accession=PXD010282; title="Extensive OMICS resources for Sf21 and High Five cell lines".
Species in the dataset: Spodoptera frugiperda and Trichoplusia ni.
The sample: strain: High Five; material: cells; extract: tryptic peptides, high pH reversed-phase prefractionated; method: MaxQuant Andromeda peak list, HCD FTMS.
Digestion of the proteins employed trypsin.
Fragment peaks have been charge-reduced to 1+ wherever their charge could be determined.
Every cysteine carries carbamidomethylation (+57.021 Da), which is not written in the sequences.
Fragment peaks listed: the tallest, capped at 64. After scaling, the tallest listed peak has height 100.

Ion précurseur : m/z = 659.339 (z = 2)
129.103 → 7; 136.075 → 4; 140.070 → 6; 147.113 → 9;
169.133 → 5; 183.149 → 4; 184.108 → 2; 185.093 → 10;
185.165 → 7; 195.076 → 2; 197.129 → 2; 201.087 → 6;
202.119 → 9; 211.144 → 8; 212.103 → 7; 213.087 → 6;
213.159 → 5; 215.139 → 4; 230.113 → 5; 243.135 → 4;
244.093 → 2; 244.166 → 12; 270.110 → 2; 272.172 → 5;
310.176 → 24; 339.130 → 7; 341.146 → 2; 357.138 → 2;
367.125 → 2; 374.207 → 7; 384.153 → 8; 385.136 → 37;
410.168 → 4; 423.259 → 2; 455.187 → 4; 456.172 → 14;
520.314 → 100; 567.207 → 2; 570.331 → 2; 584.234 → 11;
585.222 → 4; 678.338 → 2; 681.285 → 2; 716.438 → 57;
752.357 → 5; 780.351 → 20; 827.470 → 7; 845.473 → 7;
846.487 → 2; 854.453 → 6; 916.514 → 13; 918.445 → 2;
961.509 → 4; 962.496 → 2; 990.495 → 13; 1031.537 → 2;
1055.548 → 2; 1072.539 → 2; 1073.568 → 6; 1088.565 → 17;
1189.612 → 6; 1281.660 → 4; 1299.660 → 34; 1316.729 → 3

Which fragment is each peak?
y1	147.11
y2	310.18
y3	423.26
y4	520.31
y6	716.44
y7	845.47
y8	916.51
y9	1031.54
y10	1088.57
y11	1189.61
b2	230.11
y1-H2O	129.10
y7-H2O	827.47
b2-H2O	212.10
b2-NH3	213.09
b3-NH3	270.11
b4-H2O	384.15
b4-NH3	385.14
b5-H2O	455.19
b5-NH3	456.17
b6-H2O	584.23
b7-H2O	681.29
b8-H2O	780.35
b10-H2O	990.50
a2	202.12
int(PV-CO)	169.13
int(PL-CO)	183.15
int(PV)	197.13
int(AE)	201.09
int(PL)	211.14
int(GDA)	244.09
int(PLY)	374.21
int(PVPLY)	570.33
Imm-Y	136.08

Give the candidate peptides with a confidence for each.
QTGDAEPVPLYK
Estimated confidence: 0.99

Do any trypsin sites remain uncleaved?
None present.

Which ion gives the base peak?
What appears at m/z 520.314 is y4, namely the last 4 residues (PLYK), charge 1+.

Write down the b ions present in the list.
b2.